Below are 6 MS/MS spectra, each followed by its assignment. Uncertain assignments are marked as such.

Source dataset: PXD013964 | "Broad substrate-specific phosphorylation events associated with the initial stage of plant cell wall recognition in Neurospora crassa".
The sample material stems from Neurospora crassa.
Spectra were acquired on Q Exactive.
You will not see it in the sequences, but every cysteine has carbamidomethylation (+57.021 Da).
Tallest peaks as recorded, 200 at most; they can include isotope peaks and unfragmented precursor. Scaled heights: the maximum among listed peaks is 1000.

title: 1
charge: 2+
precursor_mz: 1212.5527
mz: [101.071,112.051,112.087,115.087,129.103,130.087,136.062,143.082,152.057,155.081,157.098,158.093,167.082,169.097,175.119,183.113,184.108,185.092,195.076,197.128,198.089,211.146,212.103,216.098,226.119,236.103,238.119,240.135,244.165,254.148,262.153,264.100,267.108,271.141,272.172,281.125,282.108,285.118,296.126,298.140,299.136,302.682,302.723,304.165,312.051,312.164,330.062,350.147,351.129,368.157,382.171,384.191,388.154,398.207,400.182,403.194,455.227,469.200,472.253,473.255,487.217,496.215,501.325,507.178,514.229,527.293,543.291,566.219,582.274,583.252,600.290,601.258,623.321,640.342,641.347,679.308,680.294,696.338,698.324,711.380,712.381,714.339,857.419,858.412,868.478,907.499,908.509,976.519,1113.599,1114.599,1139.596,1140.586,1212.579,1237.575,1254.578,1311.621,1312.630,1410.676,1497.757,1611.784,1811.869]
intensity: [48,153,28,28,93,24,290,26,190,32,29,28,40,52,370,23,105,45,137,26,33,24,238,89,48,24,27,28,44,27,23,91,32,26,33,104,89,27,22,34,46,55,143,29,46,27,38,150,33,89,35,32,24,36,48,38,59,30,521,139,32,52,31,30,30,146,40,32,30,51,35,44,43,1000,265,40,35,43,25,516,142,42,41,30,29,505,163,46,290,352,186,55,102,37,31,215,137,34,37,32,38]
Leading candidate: unidentified

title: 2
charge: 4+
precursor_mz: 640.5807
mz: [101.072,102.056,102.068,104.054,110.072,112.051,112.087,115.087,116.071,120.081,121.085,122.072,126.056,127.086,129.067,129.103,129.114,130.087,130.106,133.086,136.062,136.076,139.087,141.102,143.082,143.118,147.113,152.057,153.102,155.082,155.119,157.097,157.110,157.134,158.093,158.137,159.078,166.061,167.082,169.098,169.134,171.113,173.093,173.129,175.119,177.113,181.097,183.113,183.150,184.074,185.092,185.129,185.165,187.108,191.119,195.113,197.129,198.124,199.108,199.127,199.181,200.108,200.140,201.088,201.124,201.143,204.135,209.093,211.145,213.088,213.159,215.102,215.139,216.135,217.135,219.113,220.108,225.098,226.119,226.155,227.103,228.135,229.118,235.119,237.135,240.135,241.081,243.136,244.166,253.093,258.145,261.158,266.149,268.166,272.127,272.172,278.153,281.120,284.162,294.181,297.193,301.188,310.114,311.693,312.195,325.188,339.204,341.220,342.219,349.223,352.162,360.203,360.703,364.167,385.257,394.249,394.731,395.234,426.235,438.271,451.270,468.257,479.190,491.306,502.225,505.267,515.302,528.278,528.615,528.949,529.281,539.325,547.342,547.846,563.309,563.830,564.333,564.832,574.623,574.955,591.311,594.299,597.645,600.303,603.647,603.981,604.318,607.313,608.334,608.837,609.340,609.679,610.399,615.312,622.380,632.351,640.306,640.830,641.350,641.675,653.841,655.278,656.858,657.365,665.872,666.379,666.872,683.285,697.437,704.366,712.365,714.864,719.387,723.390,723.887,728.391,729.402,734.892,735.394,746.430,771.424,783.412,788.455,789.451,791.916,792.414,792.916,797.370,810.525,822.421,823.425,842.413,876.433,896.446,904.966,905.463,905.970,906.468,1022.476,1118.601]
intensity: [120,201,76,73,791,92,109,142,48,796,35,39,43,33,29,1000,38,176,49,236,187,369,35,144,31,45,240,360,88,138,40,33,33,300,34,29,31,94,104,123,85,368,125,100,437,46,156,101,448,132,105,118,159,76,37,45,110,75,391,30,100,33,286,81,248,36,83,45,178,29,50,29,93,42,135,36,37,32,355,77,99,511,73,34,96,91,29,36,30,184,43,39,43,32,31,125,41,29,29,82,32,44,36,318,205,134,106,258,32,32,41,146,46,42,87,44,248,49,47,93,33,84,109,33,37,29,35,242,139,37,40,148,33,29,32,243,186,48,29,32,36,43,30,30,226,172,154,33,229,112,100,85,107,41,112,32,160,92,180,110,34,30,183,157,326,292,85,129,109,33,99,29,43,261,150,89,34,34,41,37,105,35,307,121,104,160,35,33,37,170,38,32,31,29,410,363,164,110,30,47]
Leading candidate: TPINLIPEHDGFPQIPS[Phospho]PPRPR at M+1
Conf.: secure
Mods: phosphorylation on S17; Formula: C113H177N32O34P; Share of listed intensity explained: 39%
Explained peaks: 101.072 is Q immonium | 102.056 is E immonium | 110.072 is H immonium | 112.087 is R-17 immonium | 120.081 is F immonium | 121.085 is F immonium iso1 | 129.114 is R immonium | 157.110 is y1-18 | 158.093 is y1-17 | 171.113 is a2 | 175.119 is y1 | 181.097 is b2-18 | 199.108 is b2 | 200.108 is b2 iso1 | 272.172 is y2 | 294.181 is b3-18 | 310.114 is internal HDG | 311.693 is y5^2 | 312.195 is y5^2 iso1 | 325.188 is internal PIN | 339.204 is internal PQI | 341.220 is internal INL | 342.219 is internal INL iso1 | 364.167 is internal PEH | 394.731 is y7-98^2 | 395.234 is y7-98^2 iso1 | 426.235 is b4 | 438.271 is internal PINL | 451.270 is y8-98^2 | 479.190 is internal PEHD | 515.302 is y9-98^2 | 539.325 is b5 | 563.830 is y10-98^2 | 564.333 is y10-98^2 iso1 | 564.832 is y10-98^2 iso2 | 622.380 is y5 | 665.872 is y12-98^2 | 666.379 is y12-98^2 iso1 | 666.872 is y12-98^2 iso2 | 683.285 is internal PEHDGF | 714.864 is y12^2 | 723.390 is y13-98^2 | 723.887 is y13-98^2 iso1 | 788.455 is y7-98 | 789.451 is y7-98 iso1 | 791.916 is y14-98^2 | 792.414 is y14-98^2 iso1 | 792.916 is y14-98^2 iso2 | 904.966 is y16-98^2 | 905.463 is y16-98^2 iso1 | 905.970 is y16-98^2 iso2 | 906.468 is y16-98^2 iso3

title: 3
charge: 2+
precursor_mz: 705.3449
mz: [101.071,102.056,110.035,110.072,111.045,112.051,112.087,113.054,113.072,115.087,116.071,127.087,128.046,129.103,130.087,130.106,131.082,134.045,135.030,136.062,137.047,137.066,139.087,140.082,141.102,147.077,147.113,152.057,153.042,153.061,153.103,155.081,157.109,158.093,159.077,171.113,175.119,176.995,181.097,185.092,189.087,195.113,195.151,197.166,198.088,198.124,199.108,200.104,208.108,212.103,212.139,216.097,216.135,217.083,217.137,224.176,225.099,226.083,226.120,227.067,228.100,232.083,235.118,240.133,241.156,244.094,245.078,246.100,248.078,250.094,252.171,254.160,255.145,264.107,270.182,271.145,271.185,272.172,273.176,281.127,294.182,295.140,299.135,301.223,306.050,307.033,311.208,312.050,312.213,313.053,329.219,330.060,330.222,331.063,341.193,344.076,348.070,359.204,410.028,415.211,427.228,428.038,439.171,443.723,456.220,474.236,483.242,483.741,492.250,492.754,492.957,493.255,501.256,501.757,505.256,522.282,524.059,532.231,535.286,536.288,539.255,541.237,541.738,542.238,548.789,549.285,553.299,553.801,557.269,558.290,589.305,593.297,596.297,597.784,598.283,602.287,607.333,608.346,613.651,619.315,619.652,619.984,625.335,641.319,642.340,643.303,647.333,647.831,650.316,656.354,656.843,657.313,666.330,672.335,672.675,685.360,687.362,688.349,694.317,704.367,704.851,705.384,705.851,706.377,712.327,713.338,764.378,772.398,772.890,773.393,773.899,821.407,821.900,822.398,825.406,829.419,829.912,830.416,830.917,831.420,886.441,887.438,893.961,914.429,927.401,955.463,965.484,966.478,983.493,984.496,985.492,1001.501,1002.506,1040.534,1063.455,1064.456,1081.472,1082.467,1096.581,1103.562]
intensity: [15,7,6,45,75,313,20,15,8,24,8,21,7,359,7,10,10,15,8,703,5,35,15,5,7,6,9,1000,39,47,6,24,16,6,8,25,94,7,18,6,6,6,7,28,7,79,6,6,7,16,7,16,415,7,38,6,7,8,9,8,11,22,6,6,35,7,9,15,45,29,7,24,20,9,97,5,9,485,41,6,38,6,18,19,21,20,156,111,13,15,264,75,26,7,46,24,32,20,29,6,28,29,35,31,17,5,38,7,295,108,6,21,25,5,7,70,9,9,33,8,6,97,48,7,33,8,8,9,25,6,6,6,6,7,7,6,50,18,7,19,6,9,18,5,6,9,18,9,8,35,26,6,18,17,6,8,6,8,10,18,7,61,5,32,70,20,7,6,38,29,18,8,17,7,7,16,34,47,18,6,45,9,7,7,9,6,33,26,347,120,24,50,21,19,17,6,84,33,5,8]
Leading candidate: SKIPGGSKTDS[Phospho]PR
Conf.: secure
Mods: phosphorylation on S11; Formula: C55H97N18O23P; Share of listed intensity explained: 41%
Explained peaks: 112.087 is R-17 immonium | 157.109 is y1-18 | 158.093 is y1-17 | 175.119 is y1 | 198.124 is b2-18 | 199.108 is b2-17 | 212.103 is internal PGG | 216.135 is b2 | 217.137 is b2 iso1 | 254.160 is y2-18 | 255.145 is y2-17 | 272.172 is y2 | 273.176 is y2 iso1 | 299.135 is internal PGGS | 301.223 is a3 | 311.208 is b3-18 | 312.213 is b3-18 iso1 | 329.219 is b3 | 330.222 is b3 iso1 | 341.193 is y3-98 | 415.211 is y8-98^2 | 427.228 is internal PGGSK | 439.171 is y3 | 443.723 is y9-98^2 | 456.220 is y4-98 | 492.250 is y10-98^2 | 492.754 is y10-98^2 iso1 | 493.255 is y10-98^2 iso2 | 532.231 is y10-18^2 | 541.237 is y10^2 | 541.738 is y10^2 iso1 | 542.238 is y10^2 iso2 | 548.789 is y11-98^2 | 549.285 is y11-98^2 iso1 | 557.269 is y5-98 | 597.784 is y11^2 | 598.283 is y11^2 iso1 | 656.354 is prec-98^2 | 685.360 is y6-98 | 772.398 is y7-98 | 829.419 is y8-98 | 886.441 is y9-98 | 887.438 is y9-98 iso1 | 927.401 is y8 | 983.493 is y10-98 | 984.496 is y10-98 iso1 | 985.492 is y10-98 iso2 | 1040.534 is b11-98 | 1063.455 is y10-18 | 1064.456 is y10-18 iso1 | 1081.472 is y10 | 1082.467 is y10 iso1 | 1096.581 is y11-98

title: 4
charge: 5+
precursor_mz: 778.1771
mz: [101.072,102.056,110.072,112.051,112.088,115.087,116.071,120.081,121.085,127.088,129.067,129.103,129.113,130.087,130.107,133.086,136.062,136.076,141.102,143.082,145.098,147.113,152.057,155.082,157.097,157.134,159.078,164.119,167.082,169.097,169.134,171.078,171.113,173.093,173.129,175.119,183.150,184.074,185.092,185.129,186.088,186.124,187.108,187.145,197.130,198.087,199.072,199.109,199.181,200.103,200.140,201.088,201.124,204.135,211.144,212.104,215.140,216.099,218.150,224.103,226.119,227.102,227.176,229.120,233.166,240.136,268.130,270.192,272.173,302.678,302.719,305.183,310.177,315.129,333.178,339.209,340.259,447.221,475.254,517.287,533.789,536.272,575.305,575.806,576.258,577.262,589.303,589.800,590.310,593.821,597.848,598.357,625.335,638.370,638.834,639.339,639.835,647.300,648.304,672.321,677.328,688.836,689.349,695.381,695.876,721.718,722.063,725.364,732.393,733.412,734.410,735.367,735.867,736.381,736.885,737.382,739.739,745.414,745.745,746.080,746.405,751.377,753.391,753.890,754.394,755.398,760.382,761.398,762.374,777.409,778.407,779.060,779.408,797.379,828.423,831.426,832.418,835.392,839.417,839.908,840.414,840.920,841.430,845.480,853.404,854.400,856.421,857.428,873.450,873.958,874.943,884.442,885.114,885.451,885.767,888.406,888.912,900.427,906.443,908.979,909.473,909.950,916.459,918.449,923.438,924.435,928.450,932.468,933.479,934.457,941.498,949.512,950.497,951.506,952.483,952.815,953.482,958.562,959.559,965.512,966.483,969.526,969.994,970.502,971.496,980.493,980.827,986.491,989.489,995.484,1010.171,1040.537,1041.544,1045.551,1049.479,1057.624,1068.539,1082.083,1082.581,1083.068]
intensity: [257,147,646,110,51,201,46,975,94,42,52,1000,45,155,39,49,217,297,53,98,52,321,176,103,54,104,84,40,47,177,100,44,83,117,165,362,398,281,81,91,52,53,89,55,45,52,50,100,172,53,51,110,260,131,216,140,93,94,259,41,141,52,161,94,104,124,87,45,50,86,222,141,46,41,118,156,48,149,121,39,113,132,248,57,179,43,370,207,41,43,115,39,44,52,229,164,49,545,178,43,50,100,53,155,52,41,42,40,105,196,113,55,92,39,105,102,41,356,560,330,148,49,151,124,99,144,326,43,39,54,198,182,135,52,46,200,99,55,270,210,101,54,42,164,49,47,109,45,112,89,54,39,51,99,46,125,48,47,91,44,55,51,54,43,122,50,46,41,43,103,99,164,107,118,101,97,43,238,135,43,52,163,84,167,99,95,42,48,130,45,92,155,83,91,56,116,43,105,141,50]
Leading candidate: no reliable match

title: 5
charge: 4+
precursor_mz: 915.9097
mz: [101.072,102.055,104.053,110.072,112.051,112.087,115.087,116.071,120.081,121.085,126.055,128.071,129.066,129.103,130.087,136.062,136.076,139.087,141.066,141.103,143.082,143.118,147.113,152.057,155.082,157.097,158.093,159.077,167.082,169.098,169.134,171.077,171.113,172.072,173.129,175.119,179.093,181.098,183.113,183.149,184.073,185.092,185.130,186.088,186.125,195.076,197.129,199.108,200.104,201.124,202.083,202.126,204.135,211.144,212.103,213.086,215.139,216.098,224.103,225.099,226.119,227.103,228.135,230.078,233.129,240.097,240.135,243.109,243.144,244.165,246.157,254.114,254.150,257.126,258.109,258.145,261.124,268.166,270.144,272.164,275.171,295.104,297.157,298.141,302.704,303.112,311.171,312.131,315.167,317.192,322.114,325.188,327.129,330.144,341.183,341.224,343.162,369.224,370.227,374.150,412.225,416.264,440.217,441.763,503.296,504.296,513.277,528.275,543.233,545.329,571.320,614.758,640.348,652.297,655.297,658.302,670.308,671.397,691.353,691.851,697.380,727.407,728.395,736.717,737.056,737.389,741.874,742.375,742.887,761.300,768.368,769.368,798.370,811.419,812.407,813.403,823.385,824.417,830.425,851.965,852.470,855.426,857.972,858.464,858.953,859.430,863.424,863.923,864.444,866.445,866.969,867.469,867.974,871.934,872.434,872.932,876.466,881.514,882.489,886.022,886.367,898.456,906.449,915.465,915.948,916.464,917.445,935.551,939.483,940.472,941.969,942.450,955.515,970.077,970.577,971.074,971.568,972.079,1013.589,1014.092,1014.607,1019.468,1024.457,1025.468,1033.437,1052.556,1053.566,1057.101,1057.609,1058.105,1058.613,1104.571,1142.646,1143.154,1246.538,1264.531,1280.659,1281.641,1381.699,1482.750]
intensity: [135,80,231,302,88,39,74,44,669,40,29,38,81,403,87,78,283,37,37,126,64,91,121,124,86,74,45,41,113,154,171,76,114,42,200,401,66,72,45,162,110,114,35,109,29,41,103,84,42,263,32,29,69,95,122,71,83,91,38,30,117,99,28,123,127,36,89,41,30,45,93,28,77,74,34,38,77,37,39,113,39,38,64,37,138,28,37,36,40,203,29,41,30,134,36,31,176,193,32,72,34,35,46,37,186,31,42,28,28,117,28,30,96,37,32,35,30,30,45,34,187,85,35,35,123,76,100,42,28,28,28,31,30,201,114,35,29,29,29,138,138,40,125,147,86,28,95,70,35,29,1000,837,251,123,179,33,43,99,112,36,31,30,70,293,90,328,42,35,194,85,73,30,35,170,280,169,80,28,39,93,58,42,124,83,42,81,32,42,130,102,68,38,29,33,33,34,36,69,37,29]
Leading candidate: unassigned

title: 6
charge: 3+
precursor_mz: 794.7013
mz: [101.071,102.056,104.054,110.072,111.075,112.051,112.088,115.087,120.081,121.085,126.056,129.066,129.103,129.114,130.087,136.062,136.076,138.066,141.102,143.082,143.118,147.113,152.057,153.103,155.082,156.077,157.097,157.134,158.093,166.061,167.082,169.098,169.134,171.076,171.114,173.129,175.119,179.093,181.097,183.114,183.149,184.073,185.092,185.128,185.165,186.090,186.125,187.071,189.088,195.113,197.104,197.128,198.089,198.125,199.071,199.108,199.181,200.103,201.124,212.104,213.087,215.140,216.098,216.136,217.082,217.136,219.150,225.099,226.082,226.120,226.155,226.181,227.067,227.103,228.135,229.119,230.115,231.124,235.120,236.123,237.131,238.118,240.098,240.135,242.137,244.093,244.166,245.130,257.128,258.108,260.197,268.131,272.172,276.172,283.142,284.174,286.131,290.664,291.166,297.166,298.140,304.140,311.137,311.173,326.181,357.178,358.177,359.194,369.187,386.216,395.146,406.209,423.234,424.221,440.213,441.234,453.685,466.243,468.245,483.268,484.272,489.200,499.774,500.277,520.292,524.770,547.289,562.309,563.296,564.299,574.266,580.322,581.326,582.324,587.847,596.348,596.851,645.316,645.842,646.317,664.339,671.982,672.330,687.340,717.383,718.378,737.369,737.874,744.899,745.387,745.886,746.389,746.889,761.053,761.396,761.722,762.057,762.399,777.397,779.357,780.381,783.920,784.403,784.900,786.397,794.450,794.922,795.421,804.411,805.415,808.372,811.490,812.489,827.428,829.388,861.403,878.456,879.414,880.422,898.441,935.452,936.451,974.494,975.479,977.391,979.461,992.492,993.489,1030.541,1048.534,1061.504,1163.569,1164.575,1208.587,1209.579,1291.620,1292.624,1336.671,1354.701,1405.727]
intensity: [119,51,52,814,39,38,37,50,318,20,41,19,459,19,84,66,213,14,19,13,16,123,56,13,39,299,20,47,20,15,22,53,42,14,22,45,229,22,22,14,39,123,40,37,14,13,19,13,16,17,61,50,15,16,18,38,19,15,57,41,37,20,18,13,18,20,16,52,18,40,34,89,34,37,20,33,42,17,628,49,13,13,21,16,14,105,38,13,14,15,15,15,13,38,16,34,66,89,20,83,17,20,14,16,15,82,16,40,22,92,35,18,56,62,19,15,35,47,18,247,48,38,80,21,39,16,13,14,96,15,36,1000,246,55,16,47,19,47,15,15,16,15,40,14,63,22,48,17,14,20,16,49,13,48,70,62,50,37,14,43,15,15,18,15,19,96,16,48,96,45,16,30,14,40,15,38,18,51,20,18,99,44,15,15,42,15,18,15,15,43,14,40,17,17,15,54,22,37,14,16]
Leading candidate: none found